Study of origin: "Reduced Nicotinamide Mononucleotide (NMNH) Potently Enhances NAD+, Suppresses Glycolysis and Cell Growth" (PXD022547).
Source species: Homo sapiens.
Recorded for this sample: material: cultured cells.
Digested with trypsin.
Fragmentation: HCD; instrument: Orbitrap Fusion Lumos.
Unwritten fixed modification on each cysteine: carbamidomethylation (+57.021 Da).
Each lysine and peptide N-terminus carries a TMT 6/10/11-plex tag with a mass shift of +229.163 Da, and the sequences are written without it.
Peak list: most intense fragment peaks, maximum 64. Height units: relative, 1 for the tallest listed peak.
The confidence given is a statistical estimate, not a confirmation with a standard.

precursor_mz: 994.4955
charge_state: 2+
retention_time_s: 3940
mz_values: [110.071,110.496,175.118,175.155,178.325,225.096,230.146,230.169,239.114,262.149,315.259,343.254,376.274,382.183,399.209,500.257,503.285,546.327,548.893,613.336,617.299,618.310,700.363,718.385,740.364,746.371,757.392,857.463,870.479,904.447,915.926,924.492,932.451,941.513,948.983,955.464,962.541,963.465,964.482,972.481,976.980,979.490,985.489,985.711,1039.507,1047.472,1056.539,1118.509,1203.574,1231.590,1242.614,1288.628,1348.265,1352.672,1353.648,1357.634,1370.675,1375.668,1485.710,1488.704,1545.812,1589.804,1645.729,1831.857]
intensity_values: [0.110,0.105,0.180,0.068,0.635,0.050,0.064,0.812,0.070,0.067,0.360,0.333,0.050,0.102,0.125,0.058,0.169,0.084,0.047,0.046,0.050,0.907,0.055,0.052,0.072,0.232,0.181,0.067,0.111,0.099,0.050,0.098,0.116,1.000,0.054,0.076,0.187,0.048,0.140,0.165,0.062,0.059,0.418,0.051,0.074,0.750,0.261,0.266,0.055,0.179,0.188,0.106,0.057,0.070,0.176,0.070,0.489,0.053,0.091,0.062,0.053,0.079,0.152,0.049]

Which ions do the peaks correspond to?
110.071: imm. H; 175.118: y1; 225.096: internal HS; 230.169: cleaved tag; 239.114: internal TH; 262.149: y2; 315.259: a1; 343.254: b1; 382.183: y3-NH3; 399.209: y3; 500.257: y4; 503.285: b2; 613.336: y5; 618.310: b3; 700.363: y6; 740.364: y7-NH3; 746.371: b4; 757.392: y7; 870.479: y8; 904.447: a5; 924.492: y9-NH3; 932.451: b5; 941.513: y9; 985.489: p-H2O++; 1039.507: y10-NH3; 1047.472: b6; 1056.539: y10; 1118.509: b7; 1231.590: b8; 1242.614: y11; 1288.628: b9; 1352.672: y12-H2O; 1353.648: y12-NH3; 1357.634: b10-H2O; 1370.675: y12; 1375.668: b10; 1485.710: y13; 1589.804: b12; 1645.729: y14

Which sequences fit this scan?
ICDQWDALGSLTHSR
Estimated confidence: 0.99